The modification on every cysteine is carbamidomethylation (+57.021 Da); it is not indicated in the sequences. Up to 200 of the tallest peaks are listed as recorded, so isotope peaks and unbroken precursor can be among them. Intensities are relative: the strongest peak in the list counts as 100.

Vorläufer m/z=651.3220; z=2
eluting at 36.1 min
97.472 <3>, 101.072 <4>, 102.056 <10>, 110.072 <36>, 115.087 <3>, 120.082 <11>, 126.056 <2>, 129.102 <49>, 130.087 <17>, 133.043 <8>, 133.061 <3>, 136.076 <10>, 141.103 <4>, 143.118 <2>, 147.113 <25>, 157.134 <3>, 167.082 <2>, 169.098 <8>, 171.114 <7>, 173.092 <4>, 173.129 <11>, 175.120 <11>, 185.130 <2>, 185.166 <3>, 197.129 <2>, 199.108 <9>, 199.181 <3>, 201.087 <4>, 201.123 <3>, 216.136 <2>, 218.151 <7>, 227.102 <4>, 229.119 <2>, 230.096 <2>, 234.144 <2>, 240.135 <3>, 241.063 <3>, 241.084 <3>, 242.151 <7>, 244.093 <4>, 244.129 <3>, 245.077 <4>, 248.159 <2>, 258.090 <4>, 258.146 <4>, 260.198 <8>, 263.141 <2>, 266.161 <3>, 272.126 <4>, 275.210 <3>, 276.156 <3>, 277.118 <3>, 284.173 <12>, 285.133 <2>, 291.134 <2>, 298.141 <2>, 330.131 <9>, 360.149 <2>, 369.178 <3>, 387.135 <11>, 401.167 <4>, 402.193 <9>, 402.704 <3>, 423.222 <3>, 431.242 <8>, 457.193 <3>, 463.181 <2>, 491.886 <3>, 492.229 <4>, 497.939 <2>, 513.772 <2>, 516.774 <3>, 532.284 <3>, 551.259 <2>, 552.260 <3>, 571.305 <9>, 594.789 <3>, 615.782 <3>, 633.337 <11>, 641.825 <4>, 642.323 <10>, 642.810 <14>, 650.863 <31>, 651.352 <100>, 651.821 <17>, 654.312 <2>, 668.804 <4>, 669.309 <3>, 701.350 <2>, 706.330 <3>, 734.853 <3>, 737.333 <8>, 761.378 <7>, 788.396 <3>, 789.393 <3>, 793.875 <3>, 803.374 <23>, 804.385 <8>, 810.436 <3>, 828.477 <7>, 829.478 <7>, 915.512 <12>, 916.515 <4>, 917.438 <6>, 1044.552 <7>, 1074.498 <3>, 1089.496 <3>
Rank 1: CPESGQLVFHK - 90%
PTMs: only the fixed ones
Formula: C57H88N16O17S
Matched intensity: 35%
Bonds covered: 7 of 10
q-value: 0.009
Precursor neutral mass: 1300.629 Da
Ion assignments:
- immonium Q, 101.072
- immonium E, 102.056
- immonium H, 110.072
- immonium F, 120.082
- y1-18, 129.102
- y1-17, 130.087
- a1, 133.043
- y1, 147.113
- a2, 230.096
- b2, 258.090
- y2-18, 266.161
- y2, 284.173
- b3, 387.135
- y3, 431.242
- y9-18^2+, 513.772
- y10^2+, 571.305
- precursor-18^2+, 642.323
- precursor-17^2+, 642.810
- y7, 828.477
- y8, 915.512
- y8 M+1, 916.515
- y9, 1044.552

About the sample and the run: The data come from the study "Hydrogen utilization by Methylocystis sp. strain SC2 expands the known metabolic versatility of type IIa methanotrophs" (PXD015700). Species of origin: Methylocystis hydrogenophila. Experimental condition: strain: SC2; material: cells. Digested with trypsin. Spectra from Q Exactive.